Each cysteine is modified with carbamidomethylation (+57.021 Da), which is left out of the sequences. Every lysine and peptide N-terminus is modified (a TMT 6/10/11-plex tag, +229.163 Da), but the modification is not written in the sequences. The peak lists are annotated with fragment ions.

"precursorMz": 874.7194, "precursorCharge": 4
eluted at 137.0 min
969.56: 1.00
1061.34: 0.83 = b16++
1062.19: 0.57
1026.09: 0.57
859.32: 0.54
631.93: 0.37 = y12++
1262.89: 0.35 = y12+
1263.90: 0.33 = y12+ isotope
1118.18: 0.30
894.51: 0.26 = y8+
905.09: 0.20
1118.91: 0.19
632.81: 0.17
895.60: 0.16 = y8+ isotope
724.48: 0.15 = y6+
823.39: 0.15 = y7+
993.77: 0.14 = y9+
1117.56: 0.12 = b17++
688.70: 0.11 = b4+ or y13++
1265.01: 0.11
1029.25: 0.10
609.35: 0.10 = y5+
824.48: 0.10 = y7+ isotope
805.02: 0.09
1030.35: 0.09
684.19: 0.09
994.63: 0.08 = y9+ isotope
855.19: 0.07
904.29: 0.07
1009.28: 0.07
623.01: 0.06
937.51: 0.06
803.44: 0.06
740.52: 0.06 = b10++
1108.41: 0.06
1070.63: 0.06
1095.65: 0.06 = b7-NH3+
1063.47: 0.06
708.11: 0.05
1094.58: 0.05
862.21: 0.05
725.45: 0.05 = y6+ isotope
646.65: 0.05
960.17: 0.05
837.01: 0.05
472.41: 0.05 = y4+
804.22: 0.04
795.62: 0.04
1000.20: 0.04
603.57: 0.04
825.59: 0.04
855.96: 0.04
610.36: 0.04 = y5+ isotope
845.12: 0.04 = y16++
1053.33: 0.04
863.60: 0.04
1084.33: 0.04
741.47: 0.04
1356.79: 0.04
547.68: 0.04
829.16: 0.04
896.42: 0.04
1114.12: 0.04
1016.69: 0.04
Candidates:
1. VFVLNYM[+15.9949]THEQEAELALPATVAVDHAILR (99%)
Modifications: oxidation on M7 | Molecular formula: C155[13C]4H252N39[15N]O46S | Theoretical neutral mass: 3494.8435 Da | Intensity explained: 39% | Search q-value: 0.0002 | Protein's organism: Paratrimastix pyriformis | Residues the ladder does not order: V1-E10, Q11-A13, E14-A16, P18-T20, A26-R29

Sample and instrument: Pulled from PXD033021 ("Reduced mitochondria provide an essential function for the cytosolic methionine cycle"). Species sampled: Paratrimastix pyriformis. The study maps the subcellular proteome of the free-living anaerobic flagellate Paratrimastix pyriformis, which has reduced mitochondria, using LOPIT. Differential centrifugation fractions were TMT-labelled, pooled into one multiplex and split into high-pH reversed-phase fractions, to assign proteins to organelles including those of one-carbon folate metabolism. Recorded for this sample: material: cells; tmt channels: differential centrifugation subcellular fractions (LOPIT). The digestion used trypsin. Spectra were recorded on Orbitrap Fusion using CID fragmentation. Fragments were measured at unit resolution, so match them within 0.5 m/z.